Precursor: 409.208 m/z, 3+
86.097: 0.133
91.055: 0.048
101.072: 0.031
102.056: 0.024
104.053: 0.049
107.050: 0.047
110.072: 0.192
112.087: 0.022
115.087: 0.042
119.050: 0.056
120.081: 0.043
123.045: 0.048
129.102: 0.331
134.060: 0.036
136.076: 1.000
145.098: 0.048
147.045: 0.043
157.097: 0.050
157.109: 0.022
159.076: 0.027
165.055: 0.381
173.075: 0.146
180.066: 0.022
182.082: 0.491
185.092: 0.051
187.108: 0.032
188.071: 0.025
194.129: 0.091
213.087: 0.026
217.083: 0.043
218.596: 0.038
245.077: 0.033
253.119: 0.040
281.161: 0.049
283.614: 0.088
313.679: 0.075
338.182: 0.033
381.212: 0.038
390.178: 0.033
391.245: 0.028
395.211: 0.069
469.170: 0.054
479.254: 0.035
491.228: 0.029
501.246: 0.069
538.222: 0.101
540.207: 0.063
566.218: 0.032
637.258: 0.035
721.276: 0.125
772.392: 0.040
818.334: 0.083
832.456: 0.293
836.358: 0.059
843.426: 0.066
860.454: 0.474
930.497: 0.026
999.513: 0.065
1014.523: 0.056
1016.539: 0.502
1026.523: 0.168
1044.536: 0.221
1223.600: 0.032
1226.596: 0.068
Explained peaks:
- y1 +Y, 182.082
- b5++, 313.679
- b6++ +Y, 395.211
- b7 +A, 860.454
- b8++ +P, 479.254
- b9 +S, 1044.536
- b6-NH3, 772.392
- b7-NH3, 843.426
- b9-H2O, 1026.523
- a7, 832.456
- a9, 1016.539
- imm Q, 101.072
- imm R-NH3, 112.087
- imm Y, 136.076
Ranking:
* RQQGRYAPSY, very strong
Elemental formula: C53H80N18O16; Matched intensity: 51%; Bonds covered: 5 of 9; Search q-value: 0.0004; Source protein: Vacuolar protein sorting-associated protein 51 homolog (VPS51, Q9UID3); Taxon: Homo sapiens; Observed mass: 1224.602 Da; Order not fixed by the main ion series: R1-R5

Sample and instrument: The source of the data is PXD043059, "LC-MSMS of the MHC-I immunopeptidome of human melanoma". The analysed material came from Homo sapiens. Sample conditions: extract: MHC class I immunoprecipitated peptides. The peptides went into the measurement without being digested by a protease. Spectrometer: orbitrap.